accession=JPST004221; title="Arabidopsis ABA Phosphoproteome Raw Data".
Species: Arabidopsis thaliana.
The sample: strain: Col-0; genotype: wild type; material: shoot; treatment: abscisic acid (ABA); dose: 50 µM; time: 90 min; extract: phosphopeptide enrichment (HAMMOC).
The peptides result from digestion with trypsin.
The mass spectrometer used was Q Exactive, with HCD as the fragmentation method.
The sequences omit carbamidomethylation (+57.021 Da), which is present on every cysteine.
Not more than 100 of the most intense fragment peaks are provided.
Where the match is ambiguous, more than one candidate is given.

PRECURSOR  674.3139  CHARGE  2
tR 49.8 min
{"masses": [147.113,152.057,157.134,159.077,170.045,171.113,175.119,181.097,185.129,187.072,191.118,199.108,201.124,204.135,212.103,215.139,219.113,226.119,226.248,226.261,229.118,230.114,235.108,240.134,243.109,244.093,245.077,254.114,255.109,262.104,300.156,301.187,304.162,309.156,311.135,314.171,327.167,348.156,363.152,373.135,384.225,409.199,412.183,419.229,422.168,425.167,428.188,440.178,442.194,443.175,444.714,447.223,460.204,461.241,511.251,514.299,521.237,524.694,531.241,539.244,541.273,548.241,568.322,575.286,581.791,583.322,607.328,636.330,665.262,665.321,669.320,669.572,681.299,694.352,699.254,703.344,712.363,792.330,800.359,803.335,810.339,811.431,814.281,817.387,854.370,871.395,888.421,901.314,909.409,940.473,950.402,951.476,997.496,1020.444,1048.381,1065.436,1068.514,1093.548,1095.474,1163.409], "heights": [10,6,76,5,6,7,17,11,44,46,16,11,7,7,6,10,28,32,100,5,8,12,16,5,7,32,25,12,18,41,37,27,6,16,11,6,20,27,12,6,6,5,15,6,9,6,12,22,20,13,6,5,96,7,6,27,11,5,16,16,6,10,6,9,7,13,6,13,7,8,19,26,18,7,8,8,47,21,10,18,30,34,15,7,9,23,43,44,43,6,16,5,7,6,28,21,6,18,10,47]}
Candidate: FAELNQNAPTQD
How sure: confident, 99%
Modified residues: none; Chemical formula: C57H86N16O22; Monoisotopic mass: 1346.6103 Da; Share of listed intensity explained: 28%; Bonds covered: 9 of 11; Precursor neutral mass: 1346.613 Da; Residues whose order the peaks leave open: F1-A2, Q11-D12
Identified fragments:
191.118  a2
219.113  b2
244.093  y2-H2O
245.077  y2-NH3
262.104  y2
309.156  int(PTQ-H2O)
314.171  int(AEL)
327.167  int(PTQ)
348.156  b3
363.152  y3
428.188  int(NQNA)
442.194  y4-H2O
443.175  y4-NH3
460.204  y4
461.241  b4
531.241  y5
575.286  b5
703.344  b6
800.359  b7-NH3
817.387  b7
871.395  b8-NH3
888.421  b8
1068.514  b10-H2O